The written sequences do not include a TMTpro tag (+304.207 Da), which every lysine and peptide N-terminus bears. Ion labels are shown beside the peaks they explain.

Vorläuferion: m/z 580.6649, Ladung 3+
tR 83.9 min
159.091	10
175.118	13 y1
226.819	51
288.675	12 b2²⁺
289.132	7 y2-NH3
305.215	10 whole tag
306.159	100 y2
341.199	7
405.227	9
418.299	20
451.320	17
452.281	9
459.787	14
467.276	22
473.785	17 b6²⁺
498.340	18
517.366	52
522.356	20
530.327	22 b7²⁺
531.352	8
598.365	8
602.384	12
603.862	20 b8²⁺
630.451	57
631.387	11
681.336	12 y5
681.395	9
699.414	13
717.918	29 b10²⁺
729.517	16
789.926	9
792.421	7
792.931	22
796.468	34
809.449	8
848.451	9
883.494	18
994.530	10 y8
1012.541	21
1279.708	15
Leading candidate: RDLGSLIFIDMR
P(correct): 0.99
Modifications: only the fixed ones; Precursor error: +0.2 ppm; Explained intensity: 32%; Order taken from the database: R1-D2, L3-G4, S5-L6, I9-D10
Probable co-eluting peptide: LVLVESPSNPLLR, charge 3, m/z 581.02; its peaks: y4 498.340, b2 517.366, b3 630.451, y6 699.414, b4 729.517, y7 796.468, y8 883.494, y9 1012.541

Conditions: Digested with trypsin. For these measurements the instrument was Orbitrap Fusion Lumos.